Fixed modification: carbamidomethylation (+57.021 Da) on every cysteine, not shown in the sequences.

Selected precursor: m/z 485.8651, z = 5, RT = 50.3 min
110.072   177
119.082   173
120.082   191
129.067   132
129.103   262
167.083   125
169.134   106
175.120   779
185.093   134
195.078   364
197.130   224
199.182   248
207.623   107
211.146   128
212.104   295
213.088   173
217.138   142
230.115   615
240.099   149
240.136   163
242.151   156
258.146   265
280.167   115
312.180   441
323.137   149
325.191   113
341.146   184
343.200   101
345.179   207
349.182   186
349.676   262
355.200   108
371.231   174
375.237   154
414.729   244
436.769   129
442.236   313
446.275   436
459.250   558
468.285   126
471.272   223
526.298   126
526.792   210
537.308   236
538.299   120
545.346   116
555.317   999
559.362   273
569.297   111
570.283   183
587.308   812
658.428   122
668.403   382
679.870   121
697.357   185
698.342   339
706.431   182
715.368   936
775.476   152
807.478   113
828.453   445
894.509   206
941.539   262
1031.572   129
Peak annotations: y1 +R at 175.120, y2 +H at 312.180, y3 +F at 459.250, y4 +Q at 587.308, y5 +Q at 715.368, y6 +L at 828.453, y6 2+ at 414.729, y7 +L at 941.539, y7 2+ at 471.272, b2 +KE at 258.146, b3 +S at 345.179, b4 +P at 442.236, b5 +L at 555.317, b6 +L at 668.403, y4-H2O at 569.297, y4-NH3 at 570.283, y5-NH3 at 698.342, y5-NH3 2+ at 349.676, y8-NH3 2+ at 526.792, b2-H2O at 240.136, b5-H2O at 537.308, int. SP-H2O at 167.083, int. SP at 185.093, int. PL at 211.146, int. TQ-H2O at 212.104, int. TQ at 230.115, int. QL at 242.151, int. LTQ-H2O at 325.191, int. LTQ at 343.200, immonium H at 110.072, immonium F at 120.082
Best candidate: KESPLLTQETQTQLLQQFHR
Conf.: confident, 99%
Mods: none
Chemical formula: C106H173N31O34
Share of listed intensity explained: 65%
Bond coverage: 12 of 19
Neutral mass: 2424.289 Da
Stretches of unproven order: K1-E2, T7-Q13

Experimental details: Derived from Homo sapiens. Proteins were subjected to digestion with trypsin. Fragmentation was carried out by HCD.